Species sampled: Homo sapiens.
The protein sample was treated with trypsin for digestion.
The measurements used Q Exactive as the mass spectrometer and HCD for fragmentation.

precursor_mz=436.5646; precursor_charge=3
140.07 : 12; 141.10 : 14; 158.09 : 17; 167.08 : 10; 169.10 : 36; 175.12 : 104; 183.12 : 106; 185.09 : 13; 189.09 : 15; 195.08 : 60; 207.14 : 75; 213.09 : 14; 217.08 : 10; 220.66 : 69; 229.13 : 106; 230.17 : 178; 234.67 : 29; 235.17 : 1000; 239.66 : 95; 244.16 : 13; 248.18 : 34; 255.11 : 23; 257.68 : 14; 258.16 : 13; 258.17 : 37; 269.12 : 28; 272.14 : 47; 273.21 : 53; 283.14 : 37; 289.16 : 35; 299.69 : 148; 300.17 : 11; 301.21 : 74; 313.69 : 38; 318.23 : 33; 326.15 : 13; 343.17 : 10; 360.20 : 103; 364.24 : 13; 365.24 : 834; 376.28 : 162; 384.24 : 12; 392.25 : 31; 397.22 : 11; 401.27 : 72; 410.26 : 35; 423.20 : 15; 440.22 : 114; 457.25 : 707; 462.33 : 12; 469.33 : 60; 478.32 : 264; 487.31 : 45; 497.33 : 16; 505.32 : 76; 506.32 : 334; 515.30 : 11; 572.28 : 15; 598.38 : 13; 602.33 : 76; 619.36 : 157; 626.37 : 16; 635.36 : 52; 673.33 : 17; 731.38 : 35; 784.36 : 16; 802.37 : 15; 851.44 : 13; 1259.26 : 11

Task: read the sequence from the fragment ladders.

Precursor record: m/z 436.5646 | charge 3+ | neutral mass 1306.672 Da.

The y ladder begins at 19.018 (water plus a proton) and is read from the C-terminus:
y1 175.12: +156.10 = R
y2 289.16: +114.04 = N
y3 360.20: +71.04 = A
y4 457.25: +97.05 = P
y5 572.28: +115.03 = D
y6 673.33: +101.05 = T
y7 802.37: +129.04 = E
What remains between the final y ion and the whole peptide (MH+)? 505.31 = tentatively L/I + Y, after taking off the terminal +229.16, order unknown

b series, read from the N-terminus, starting from a proton (1.007):
b2 506.32: +505.31 = tentatively L/I + Y, after taking off the terminal +229.16, order unknown
b3 635.36: +129.04 = E
b5 851.44: +216.08 = tentatively D + T, or E + S, order unknown

Partial sequence: [505.31 Da]ETDPANR.

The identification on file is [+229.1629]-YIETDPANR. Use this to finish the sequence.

Gap 505.31 -> [+229.1629]-YI (505.310)
Calculated mass 1306.672 Da; observed 1306.672 Da.

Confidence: very strong, 99%
Peaks accounted for: internal PA-CO = 141.10, y1-NH3 = 158.09, internal PA = 169.10, y1 = 175.12, internal DP-CO = 185.09, internal TD-CO = 189.09, internal DP = 213.09, internal TD = 217.08, y4(2+) = 229.13, cleaved tag = 230.17, y2-NH3 = 272.14, internal PAN = 283.14, y2 = 289.16, y3-NH3 = 343.17, y3 = 360.20, a1 = 365.24, y4-NH3 = 440.22, y4 = 457.25, a2 = 478.32, b2 = 506.32, y5 = 572.28, b3 = 635.36, y6 = 673.33, y7-H2O = 784.36, y7 = 802.37, b5 = 851.44